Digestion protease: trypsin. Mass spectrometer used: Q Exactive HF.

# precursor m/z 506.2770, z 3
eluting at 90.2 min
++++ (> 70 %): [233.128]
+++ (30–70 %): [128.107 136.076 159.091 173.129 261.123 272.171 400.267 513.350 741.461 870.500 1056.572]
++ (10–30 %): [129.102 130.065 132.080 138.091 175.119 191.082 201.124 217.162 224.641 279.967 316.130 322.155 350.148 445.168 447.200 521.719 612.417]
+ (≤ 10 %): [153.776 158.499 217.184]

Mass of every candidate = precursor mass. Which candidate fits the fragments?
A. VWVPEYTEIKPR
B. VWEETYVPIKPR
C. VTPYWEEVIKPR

C, peptide VTPYWEEVIKPR.

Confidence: secure
Fragment assignments:
ion	m/z
imm(Y)	136.076
imm(W)	159.091
a2	173.129
y1	175.119
b2	201.124
PY-28 internal	233.128
PY internal	261.123
y2	272.171
WE internal	316.130
YW-28 internal	322.155
YW internal	350.148
y3	400.267
WEE internal	445.168
PYW internal	447.200
y4	513.350
y5	612.417
y6	741.461
y7	870.500
y8	1056.572